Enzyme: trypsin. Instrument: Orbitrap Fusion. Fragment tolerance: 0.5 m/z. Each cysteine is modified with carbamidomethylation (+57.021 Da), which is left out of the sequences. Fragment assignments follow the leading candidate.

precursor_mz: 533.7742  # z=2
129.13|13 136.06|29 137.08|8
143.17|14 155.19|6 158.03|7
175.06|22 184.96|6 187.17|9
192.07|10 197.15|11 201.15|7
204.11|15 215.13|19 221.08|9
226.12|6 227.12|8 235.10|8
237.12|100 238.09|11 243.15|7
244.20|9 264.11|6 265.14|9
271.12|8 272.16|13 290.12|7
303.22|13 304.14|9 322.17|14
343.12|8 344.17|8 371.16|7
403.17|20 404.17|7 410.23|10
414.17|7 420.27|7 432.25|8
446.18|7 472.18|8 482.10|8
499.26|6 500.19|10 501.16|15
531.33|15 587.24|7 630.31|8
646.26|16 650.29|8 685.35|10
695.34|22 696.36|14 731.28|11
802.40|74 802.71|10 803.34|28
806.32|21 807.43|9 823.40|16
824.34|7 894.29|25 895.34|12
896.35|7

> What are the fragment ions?
129.13 → y1-H2O
136.06 → Imm-Y
204.11 → y2
237.12 → a2
265.14 → b2
303.22 → y3
322.17 → b3
403.17 → b4-H2O
414.17 → y4-H2O
432.25 → y4
531.33 → y5
646.26 → y6
802.40 → y8

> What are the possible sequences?
#1 TYGVDVEVGK (0.99)

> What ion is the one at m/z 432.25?
Peak m/z 432.25 -> y4: the last 4 residues (EVGK), charge 1+.

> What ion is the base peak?
At m/z 237.12: a2, corresponding to the first 2 residues (TY), charge 1+, minus CO.